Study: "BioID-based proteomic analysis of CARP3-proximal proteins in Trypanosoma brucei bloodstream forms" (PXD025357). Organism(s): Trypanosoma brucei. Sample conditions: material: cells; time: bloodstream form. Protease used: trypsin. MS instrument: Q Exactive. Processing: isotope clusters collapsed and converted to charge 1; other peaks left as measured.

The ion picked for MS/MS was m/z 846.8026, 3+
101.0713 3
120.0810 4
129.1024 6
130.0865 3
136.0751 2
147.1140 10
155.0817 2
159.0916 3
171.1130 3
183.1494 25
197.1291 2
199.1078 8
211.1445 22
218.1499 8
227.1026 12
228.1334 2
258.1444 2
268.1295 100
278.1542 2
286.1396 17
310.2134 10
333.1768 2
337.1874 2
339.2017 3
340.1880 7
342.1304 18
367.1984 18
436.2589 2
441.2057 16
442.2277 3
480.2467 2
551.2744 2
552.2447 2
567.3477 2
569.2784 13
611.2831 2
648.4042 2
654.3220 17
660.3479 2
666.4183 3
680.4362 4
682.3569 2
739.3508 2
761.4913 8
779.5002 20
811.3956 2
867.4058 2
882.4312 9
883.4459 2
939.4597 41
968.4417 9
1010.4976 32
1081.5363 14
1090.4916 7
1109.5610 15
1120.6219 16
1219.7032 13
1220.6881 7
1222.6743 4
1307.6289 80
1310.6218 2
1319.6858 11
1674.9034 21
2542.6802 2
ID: LIGPSIVVPEDVPIVAGAEIQYMK
Confidence: 98%
Modifications: none
Chemical formula: C117H192N26O34S
Stretches of unproven order: L1-V7, P9-D11, Q21-Y22
Interpreted peaks: 101.0713 immonium Q | 129.1024 y1-H2O | 130.0865 y1-NH3 | 136.0751 immonium Y | 147.1140 y1 | 228.1334 int VAG | 278.1542 y2 | 310.2134 int VPI | 342.1304 int PED | 442.2277 int AEIQ | 552.2447 y4-NH3 | 569.2784 y4 | 660.3479 y12++ | 680.4362 b7 | 682.3569 y5 | 761.4913 b8-H2O | 779.5002 b8 | 811.3956 y6 | 882.4312 y7 | 939.4597 y8 | 1010.4976 y9 | 1109.5610 y10 | 1120.6219 b11 | 1219.7032 b12 | 1222.6743 y11 | 1319.6858 y12